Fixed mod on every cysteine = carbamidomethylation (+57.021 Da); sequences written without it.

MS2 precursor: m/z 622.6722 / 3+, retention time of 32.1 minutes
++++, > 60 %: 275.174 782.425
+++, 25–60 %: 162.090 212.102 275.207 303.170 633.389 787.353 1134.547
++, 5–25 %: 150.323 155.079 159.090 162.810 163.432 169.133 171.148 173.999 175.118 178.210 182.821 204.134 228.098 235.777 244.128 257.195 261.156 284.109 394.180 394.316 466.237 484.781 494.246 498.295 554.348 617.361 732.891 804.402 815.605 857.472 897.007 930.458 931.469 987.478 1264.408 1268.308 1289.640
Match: [+26.0157]-LYVNREEGFVGTSLKK
Chance of being right: 0.30
Lower-ranked matches: nothing close
Identified fragments: 275.21 [y2], 633.39 [y6], 732.89 [y13^2+], 782.43 [y14^2+], 303.17 [b2], 930.46 [b7], 987.48 [b8], 494.25 [b8^2+], 1134.55 [b9], 257.20 [y2-H2O], 275.17 [a2]

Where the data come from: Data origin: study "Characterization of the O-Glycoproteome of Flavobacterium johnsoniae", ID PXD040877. The sample is from Flavobacterium johnsoniae UW101. Conditions of this sample: strain: UW101; material: soluble fraction; extract: SDS-PAGE gel bands, trypsin digest. Digestion protease: trypsin. Measured on Orbitrap Fusion Lumos.